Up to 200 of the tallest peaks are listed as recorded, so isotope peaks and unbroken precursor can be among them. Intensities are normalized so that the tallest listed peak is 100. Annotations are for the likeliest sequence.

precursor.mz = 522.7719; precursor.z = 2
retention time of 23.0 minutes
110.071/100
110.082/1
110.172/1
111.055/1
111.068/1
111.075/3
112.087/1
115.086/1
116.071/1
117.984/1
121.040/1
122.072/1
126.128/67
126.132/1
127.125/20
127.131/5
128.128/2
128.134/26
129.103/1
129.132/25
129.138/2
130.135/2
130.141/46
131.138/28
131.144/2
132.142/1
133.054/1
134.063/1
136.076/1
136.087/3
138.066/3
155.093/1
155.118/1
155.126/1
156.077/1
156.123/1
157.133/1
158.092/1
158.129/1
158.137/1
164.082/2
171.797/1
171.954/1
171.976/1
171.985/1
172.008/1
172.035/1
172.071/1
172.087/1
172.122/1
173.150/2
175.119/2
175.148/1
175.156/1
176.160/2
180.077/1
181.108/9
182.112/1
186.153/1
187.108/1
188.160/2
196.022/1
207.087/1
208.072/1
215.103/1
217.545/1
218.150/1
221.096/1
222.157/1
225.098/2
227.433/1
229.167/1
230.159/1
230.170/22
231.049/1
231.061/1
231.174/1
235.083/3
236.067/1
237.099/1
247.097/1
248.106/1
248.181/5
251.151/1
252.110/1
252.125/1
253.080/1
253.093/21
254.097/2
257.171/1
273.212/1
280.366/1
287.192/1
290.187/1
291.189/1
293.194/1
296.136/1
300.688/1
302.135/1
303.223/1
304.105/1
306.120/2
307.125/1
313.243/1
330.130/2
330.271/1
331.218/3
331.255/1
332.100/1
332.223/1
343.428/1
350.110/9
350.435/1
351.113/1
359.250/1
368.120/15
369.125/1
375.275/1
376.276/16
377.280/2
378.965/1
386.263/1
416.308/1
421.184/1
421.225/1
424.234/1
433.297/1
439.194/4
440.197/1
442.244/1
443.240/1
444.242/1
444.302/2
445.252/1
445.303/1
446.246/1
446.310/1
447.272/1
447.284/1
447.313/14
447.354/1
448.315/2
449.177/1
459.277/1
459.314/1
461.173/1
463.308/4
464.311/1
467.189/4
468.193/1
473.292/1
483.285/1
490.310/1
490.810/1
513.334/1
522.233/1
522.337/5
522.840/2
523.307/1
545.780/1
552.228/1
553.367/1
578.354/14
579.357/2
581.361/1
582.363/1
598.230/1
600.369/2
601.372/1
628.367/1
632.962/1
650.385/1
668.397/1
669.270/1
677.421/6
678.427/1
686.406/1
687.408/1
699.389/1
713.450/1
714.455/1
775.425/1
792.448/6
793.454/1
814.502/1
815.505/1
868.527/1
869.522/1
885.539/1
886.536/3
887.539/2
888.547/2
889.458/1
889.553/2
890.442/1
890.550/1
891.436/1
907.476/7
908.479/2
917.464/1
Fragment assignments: 376.276 -> y1, 447.313 -> y2, 578.354 -> y3, 677.421 -> y4, 792.448 -> y5, 907.476 -> y6, 253.093 -> b2, 368.120 -> b3, 467.189 -> b4, 598.230 -> b5, 669.270 -> b6, 359.250 -> y1-NH3, 775.425 -> y5-NH3, 889.458 -> y6-H2O, 890.442 -> y6-NH3, 235.083 -> b2-H2O, 350.110 -> b3-H2O, 449.177 -> b4-H2O, 225.098 -> a2, 439.194 -> a4, 187.108 -> int(DV-CO), 215.103 -> int(DV), 231.061 -> int(DD), 330.130 -> int(DDV), 461.173 -> int(DDVM), 110.071 -> imm H, 230.170 -> tag ion, 126.128 -> reporter ion, 126.132 -> reporter ion, 127.125 -> reporter ion, 127.131 -> reporter ion, 128.128 -> reporter ion, 128.134 -> reporter ion, 129.132 -> reporter ion, 129.138 -> reporter ion, 130.135 -> reporter ion, 130.141 -> reporter ion, 131.138 -> reporter ion, 131.144 -> reporter ion, 132.142 -> reporter ion isotope, 231.174 -> tag ion isotope, 254.097 -> b2 isotope, 351.113 -> b3-H2O isotope, 369.125 -> b3 isotope, 377.280 -> y1 isotope, 440.197 -> a4 isotope, 448.315 -> y2 isotope, 468.193 -> b4 isotope, 579.357 -> y3 isotope, 678.427 -> y4 isotope, 793.454 -> y5 isotope, 908.479 -> y6 isotope
Call: HDDVMAK(tmt)
Est. probability: 99%
Intensity explained: 80%
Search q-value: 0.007
From protein: 26S proteasome non-ATPase regulatory subunit 1 (PSMD1, Q99460)
Position in protein: 721-727
Taxon: Homo sapiens
Precursor neutral mass: 1043.529 Da
Order not fixed by the main ion series: none

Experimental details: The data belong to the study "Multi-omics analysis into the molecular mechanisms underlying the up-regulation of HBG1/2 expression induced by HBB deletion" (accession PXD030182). This sample is of Homo sapiens origin. Recorded for this sample: strain: HUDEP2; material: cells; mixed conditions: wild type and HBB knockout. The digesting enzyme was trypsin. Mass spectrometer: LTQ Orbitrap. Fragmentation method: HCD.